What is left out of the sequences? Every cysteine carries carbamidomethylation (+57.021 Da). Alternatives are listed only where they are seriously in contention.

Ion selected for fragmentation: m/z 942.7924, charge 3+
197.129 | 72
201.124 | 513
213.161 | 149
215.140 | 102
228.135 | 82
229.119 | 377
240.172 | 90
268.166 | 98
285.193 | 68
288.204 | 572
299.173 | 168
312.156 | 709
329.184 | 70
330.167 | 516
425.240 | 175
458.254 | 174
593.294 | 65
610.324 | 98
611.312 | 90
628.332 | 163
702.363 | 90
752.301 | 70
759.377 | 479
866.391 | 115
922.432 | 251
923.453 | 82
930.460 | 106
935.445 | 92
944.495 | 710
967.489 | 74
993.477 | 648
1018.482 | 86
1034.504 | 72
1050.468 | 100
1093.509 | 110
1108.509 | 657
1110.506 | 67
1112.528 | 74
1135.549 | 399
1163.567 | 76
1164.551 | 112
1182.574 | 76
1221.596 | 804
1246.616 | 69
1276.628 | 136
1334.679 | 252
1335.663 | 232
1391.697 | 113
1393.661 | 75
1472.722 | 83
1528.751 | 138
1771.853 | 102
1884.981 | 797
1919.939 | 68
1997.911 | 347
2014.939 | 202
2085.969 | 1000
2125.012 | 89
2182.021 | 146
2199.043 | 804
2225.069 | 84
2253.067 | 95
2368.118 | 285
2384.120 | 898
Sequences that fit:
  DLTINALAQDENGHIIDAYGGQNDLR, 0.99
Chemical formula: C119H188N36O44
Error: -0.9 ppm
Share of listed intensity explained: 71%
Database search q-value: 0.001
Observed mass: 2825.355 Da
Residues whose order the peaks leave open: D1-L2, Q9-D10, E11-N12, G13-H14, Q22-D24, L25-R26
Fragment annotation: 2085.969 y19+, 2384.120 y22+, 1221.596 y11+, 2199.043 y20+, 312.156 b3-H2O+, 1108.509 y10+, 993.477 y9+, 288.204 y2+, 330.167 b3+, 201.124 a2+, 759.377 y7+, 1135.549 y21++, 229.119 b2+, 1997.911 y18-NH3+, 1334.679 y12+, 922.432 y8+, 2014.939 y18+, 425.240 b4-H2O+, 299.173 int. INA, 628.332 b6+, 2182.021 b21+, 1528.751 y14+, 1771.853 y16+, 215.140 int. LT, 610.324 b6-H2O+, 2253.067 y21-NH3+, 611.312 b6-NH3+, 702.363 y6+, 2125.012 b20+, 228.135 int. IN, 197.129 int. LT-H2O, 1034.504 b19++, 329.184 int. TIN

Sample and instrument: Sample species: Enterobacter cloacae. Sample conditions: strain: ATCC 23355; material: cell lysate; extract: streptavidin enrichment of click-labelled proteins. The proteins had been digested by trypsin. Data acquired on Q Exactive Plus. The software merged each recognised isotope cluster into one peak at charge 1.